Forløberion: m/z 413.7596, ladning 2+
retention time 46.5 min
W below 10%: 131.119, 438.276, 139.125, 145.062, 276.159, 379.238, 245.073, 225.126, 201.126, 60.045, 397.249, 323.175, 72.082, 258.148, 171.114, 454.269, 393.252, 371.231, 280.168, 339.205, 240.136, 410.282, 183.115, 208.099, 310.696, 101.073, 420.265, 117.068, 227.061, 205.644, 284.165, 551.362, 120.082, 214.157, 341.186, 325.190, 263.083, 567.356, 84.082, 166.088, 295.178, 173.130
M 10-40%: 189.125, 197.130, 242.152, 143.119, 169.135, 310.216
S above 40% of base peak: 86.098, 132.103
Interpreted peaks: 132.103 y1 +L, 189.125 y2 +G, 276.159 y3 +S, 242.152 b2 +IQ, 339.205 b3 +P, 438.276 b4 +V, 551.362 b5 +L, 171.114 y2-H2O, 258.148 y3-H2O, 371.231 y4-H2O, 567.356 y6-H2O, 225.126 b2-NH3, 420.265 b4-H2O, 214.157 a2, 410.282 a4, 117.068 internal-SG-CO, 145.062 internal-SG, 169.135 internal-PV-CO, 173.130 internal-LS-CO, 183.115 internal-LS-H2O, 197.130 internal-PV, 201.126 internal-LS, 310.216 internal-PVL, 325.190 internal-QPV, 397.249 internal-PVLS, 454.269 internal-PVLSG, 60.045 imm. S, 72.082 imm. V, 86.098 imm. L/I, 101.073 imm. Q
Peptide call: IQPVLSGL
Match confidence: almost certain, 99%
Molecular formula: C38H67N9O11
Theoretical neutral mass: 825.4960 Da
Backbone bonds with an ion: 6 of 7
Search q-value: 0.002
Measured neutral mass: 825.505 Da

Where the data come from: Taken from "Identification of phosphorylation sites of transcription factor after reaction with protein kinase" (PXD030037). Material from Malus domestica was analysed. The study asks whether the apple kinase MdMPK4 phosphorylates the transcription factor MdERF17, which contributes to chlorophyll degradation in fruit peel. An in vitro kinase assay was run and the reaction product was analysed by LC-MS/MS to map phosphorylation sites. Sample conditions: extract: in-gel chymotrypsin digest. Peptides were generated by digestion with chymotrypsin. The instrument used was Q Exactive.